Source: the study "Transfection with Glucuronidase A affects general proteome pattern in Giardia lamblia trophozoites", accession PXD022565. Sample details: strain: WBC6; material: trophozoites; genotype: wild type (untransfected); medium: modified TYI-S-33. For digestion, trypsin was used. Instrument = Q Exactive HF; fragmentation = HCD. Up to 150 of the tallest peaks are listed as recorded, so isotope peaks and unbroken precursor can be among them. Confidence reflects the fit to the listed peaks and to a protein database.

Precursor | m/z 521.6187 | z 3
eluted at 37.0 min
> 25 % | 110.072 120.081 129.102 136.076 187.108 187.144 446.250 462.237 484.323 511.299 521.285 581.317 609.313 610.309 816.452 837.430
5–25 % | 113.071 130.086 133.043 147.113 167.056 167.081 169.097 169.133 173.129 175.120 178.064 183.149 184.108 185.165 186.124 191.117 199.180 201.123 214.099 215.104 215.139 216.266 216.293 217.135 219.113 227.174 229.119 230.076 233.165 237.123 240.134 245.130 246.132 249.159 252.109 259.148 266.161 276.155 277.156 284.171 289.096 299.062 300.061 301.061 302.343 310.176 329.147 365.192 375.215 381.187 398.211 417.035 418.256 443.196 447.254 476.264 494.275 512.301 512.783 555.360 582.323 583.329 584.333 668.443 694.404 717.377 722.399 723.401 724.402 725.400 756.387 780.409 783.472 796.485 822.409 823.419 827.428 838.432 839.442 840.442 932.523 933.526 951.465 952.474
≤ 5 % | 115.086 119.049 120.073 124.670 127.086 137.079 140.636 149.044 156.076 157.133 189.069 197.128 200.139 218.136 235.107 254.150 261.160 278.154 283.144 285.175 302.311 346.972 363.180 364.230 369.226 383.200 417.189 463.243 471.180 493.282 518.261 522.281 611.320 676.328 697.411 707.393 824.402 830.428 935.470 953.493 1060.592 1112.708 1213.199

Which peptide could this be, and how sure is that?
TLC[Carbamidomethyl]QKPILFPSMK 0.99

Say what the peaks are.
ion	m/z
imm. F	120.08
y1-H2O	129.10
y1-NH3	130.09
imm. C(cam)	133.04
y1	147.11
a2	187.14
b2-H2O	197.13
b2	215.14
y2	278.15
y3	365.19
internal C[Carbamidomethyl]QK	417.19
y4	462.24
y4 isotope	463.24
y5	609.31
y6	722.40
y6 isotope	723.40
y8	932.52
y8 isotope	933.53

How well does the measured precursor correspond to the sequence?
From the calculated m/z, 521.6193, an error of -1.1 ppm follows.

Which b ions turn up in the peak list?
b2.